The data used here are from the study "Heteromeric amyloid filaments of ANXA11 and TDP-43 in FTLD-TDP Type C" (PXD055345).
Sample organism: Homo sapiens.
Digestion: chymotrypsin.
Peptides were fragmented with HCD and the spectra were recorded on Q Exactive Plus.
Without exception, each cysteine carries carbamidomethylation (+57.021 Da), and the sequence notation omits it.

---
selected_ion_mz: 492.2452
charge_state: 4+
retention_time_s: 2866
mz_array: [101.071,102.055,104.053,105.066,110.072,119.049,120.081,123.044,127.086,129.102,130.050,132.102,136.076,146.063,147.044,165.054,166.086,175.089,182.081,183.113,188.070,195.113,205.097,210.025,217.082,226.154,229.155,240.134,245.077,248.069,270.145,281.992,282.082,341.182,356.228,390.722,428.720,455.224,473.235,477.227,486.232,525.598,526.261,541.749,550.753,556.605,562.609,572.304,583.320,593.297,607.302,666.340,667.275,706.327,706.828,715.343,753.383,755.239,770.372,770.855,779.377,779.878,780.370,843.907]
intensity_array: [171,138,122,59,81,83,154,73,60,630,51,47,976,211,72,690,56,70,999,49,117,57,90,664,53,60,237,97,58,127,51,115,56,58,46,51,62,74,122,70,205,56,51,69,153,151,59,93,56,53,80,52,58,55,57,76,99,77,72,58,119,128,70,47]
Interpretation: KPN[Deamidated]NKAMADELSEKQVY
Posterior probability: 0.80
Competing matches: KPNN[Deamidated]KAMADELSEKQVY, 0.15
Taxon: Homo sapiens
Assigned peaks (best match): [(182.081, "y1"), (666.340, "y5"), (753.383, "y6"), (226.154, "b2"), (341.182, "b3"), (455.224, "b4"), (583.320, "b5"), (195.113, "b5+++"), (428.720, "b8++"), (486.232, "b9++"), (550.753, "b10++"), (607.302, "b11++"), (715.343, "b13++"), (477.227, "b13+++"), (779.377, "b14++"), (562.609, "b15+++"), (105.066, "b2-NH3++"), (541.749, "b10-H2O++"), (706.327, "b13-H2O++"), (706.828, "b13-NH3++"), (770.372, "b14-H2O++"), (770.855, "b14-NH3++"), (217.082, "internal SE"), (245.077, "internal DE"), (356.228, "internal KQV"), (473.235, "internal SEKQ"), (526.261, "internal PN[Deamidated]NKA"), (101.071, "imm. Q"), (102.055, "imm. E"), (104.053, "imm. M"), (136.076, "imm. Y"), (779.878, "b14++ iso1")]